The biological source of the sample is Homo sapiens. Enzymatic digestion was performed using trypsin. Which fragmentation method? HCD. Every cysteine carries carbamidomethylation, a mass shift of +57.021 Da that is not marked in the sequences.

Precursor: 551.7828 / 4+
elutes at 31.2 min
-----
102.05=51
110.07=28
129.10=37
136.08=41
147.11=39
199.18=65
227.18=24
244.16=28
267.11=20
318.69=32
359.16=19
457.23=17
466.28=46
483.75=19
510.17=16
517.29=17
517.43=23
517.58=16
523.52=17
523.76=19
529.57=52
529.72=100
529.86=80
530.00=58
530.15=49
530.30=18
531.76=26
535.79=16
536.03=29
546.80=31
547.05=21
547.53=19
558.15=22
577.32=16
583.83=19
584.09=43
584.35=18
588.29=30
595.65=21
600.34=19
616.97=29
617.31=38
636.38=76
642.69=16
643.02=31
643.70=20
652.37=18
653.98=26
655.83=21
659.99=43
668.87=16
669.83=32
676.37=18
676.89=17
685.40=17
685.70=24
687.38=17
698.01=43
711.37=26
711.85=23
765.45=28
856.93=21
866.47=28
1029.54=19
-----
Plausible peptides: {"LLEHVEM[Oxidation]HGLYTEGLYRK": "99%"}
PTMs: oxidation on M7; Elemental formula: C99H154N26O29S; Mass error: -3.4 ppm; Share of listed intensity explained: 38%; Cleavages seen: 9 of 17; Taxon: Homo sapiens; Neutral mass: 2203.102 Da
What each peak is: 102.05 imm. E, 110.07 imm. H, 129.10 y_1-18, 136.08 imm. Y, 147.11 y_1, 199.18 a_2, 227.18 b_2, 318.69 y_5^2, 466.28 y_3, 531.76 b_9^2, 547.53 prec-17^4, 588.29 b_10^2, 616.97 y_15^3, 617.31 y_15^3 13C, 636.38 y_5, 659.99 y_16^3, 668.87 y_11^2, 669.83 b_11^2, 866.47 y_7, 1029.54 y_8